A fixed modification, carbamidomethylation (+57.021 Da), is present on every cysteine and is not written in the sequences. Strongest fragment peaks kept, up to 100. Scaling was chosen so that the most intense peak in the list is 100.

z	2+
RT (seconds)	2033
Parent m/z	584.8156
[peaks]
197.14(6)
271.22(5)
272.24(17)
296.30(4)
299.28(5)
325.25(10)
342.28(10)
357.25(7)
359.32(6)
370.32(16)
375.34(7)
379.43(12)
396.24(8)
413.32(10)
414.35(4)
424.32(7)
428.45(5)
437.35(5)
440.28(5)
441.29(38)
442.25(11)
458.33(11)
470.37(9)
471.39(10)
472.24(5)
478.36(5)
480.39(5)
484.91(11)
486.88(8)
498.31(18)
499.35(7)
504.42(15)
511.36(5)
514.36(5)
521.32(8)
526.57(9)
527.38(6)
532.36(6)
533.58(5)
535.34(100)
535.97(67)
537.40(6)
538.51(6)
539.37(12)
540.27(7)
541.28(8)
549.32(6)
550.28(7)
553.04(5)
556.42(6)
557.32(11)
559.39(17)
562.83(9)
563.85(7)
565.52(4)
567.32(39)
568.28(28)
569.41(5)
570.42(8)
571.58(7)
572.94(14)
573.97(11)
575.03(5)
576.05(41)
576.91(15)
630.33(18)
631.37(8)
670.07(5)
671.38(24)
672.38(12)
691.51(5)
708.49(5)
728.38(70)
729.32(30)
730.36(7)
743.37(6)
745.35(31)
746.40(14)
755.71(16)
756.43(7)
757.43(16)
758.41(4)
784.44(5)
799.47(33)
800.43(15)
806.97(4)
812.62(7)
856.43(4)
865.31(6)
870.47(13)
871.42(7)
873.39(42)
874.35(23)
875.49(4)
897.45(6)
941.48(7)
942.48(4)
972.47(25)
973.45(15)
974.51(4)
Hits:
  GAVAAAGPWAAAR	99%
PTMs: none
Share of listed intensity explained: 30%
Backbone bonds with an ion: 5 of 12
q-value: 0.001
Protein: THO complex subunit 1 (CHLRE_16g695300v5, A0A2K3CS86)
Organism: Chlamydomonas reinhardtii
Fragment matches:
y6+: 671.38
y7+ +G: 728.38
y8+ +A: 799.47
y9+ +A: 870.47
y10+ +A: 941.48
y10++: 471.39
b5+: 370.32
b6+ +A: 441.29
b7+ +G: 498.31
y5-NH3+: 557.32
a4+: 271.22
a5+: 342.28
a6+: 413.32
precursor-H2O++: 576.05
b6+ iso1: 442.25
b7+ iso1: 499.35
y6+ iso1: 672.38
y7+ iso1: 729.32
y8+ iso1: 800.43
y9+ iso1: 871.42
y10+ iso1: 942.48

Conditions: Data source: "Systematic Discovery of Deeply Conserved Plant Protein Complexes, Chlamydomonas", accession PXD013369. Sample from Chlamydomonas reinhardtii. Sample conditions: run type: fraction series; material: whole cells; fraction: 50. The protein sample was treated with trypsin for digestion. The method of fragmentation was CID. Fragment tolerance: 0.5 m/z.